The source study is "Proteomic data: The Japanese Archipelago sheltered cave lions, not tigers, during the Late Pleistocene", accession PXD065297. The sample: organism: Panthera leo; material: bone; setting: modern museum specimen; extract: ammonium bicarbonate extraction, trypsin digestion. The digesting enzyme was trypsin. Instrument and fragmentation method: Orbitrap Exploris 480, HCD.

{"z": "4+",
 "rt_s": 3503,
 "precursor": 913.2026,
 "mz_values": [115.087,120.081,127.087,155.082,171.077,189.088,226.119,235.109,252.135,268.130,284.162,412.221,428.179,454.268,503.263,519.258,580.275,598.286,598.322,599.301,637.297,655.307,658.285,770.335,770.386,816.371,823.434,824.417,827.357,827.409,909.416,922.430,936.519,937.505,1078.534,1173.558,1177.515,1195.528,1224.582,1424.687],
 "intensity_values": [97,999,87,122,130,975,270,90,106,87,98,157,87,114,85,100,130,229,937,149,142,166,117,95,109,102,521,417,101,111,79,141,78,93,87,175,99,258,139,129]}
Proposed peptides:
- TGDAGPVGPP[Oxidation]GPPGPPGPPGPPSGGFDFSFLPQPPQEK, very low
Interpreted peaks:
120.08,F immonium
598.32,y5
823.43,y7
226.12,int(PQ)
598.29,b7
1173.56,b14
655.31,b8
412.22,y7(2+)
637.30,b8-H2O
922.43,b11
580.28,b7-H2O
171.08,int(P[Oxidation]G)
1424.69,b17
155.08,int(GP)
252.14,int(GPP)
519.26,int(PP[Oxidation]GPPG)
235.11,int(FS)
268.13,int(GPP[Oxidation])
127.09,int(GP-CO)
503.26,int(PPGPPG)
936.52,y8